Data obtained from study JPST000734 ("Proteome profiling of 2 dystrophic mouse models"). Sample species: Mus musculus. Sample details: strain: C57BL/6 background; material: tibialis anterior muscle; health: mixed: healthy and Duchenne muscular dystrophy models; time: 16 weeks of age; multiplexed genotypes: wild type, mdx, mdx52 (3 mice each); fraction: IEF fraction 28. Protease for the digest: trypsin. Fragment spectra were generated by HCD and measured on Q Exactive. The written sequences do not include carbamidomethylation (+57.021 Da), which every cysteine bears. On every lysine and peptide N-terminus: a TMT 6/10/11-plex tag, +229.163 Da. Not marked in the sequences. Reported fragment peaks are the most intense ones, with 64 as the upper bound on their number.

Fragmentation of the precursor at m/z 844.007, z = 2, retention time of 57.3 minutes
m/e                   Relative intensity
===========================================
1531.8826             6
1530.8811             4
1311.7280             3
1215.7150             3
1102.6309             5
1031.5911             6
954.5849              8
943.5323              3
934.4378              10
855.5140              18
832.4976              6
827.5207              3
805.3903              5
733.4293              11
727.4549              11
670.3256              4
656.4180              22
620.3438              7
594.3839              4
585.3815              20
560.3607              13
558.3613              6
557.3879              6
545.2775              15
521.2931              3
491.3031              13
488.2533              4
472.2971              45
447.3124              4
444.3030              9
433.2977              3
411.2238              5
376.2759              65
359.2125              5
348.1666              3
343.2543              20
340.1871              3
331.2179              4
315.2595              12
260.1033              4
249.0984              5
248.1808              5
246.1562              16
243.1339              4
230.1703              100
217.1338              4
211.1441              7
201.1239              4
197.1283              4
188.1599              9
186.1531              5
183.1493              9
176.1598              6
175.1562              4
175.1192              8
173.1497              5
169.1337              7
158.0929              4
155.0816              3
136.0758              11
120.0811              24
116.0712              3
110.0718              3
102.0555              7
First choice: LELAAQVLEDK [near certain, 99%]
Mods: only the fixed ones | Calculated monoisotopic mass: 1685.9969 Da | Matched intensity: 62% | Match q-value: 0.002 | Protein match: Calsequestrin-1 (Casq1, O09165) | Measured neutral mass: 1685.999 Da | Peptide ends: one end was not made by the enzyme
Fragment assignments:
y1: 376.2759
y2: 491.3031
y3: 620.3438
y4: 733.4293
y5: 832.4976
y7: 1031.5911
y8: 1102.6309
y9: 1215.7150
b1: 343.2543
b2: 472.2971
b3: 585.3815
b4: 656.4180
b5: 727.4549
b6: 855.5140
b7: 954.5849
b10: 1311.7280
y6-NH3: 943.5323
a1: 315.2595
a2: 444.3030
a3: 557.3879
a6: 827.5207
internal EL: 243.1339
imm E: 102.0555
whole tag: 230.1703